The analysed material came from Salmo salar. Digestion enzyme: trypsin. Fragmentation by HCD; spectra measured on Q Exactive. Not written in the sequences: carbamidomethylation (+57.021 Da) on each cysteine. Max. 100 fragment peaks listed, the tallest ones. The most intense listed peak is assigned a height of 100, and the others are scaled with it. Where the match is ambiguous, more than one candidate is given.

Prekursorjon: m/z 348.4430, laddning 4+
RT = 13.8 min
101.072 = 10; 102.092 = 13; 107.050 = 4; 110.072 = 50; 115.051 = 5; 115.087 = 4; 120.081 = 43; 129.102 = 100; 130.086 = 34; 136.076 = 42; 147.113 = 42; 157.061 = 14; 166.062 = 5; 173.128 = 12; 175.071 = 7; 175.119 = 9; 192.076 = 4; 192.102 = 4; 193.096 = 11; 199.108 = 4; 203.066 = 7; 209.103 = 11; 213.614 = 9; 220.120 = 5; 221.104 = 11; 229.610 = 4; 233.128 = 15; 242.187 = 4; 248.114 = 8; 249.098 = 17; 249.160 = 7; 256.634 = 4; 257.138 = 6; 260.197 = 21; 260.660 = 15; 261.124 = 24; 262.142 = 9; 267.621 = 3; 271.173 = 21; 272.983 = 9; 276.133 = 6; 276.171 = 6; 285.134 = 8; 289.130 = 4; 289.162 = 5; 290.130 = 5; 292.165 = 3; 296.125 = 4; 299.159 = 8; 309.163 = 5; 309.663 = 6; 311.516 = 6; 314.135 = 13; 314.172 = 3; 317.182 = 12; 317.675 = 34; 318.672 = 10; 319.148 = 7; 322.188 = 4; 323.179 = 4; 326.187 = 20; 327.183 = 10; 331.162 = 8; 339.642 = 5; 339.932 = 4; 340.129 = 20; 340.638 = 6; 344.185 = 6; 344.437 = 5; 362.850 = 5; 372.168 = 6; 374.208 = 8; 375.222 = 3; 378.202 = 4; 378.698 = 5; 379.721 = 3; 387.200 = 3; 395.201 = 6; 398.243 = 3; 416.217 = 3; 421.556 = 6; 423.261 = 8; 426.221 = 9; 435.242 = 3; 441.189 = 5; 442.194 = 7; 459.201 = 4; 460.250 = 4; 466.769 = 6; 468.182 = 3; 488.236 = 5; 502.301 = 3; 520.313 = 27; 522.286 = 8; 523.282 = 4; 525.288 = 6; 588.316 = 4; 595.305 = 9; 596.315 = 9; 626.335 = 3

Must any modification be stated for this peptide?
None.

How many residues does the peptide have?
11 residues long.

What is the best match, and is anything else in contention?
KSDQHFKPYLK (prob. 0.99)

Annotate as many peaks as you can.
{"y1": 147.11, "y2": 260.20, "y3": 423.26, "y4": 520.31, "y4++": 260.66, "y6++": 398.24, "y7++": 466.77, "y7+++": 311.52, "y9++": 588.32, "y10+++": 421.56, "b3": 331.16, "y1-H2O": 129.10, "y1-NH3": 130.09, "y2-H2O": 242.19, "y4-H2O": 502.30, "y8-NH3++": 522.29, "b2-NH3": 199.11, "b3-NH3": 314.14, "b4-NH3": 442.19, "b5-NH3++": 290.13, "parent-NH3++++": 344.19, "int(PYL)": 374.21, "int(SDQH)": 468.18, "immonium Q": 101.07, "immonium H": 110.07, "immonium F": 120.08, "immonium Y": 136.08, "parent-NH3++++ isotope": 344.44}

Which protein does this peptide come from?
LOW QUALITY PROTEIN: ectonucleotide pyrophosphatase/phosphodiesterase family member 2-like (LOC106597885, A0ABM3D1C0), residues 417 to 427 (not unique: other genes encoding it, 1).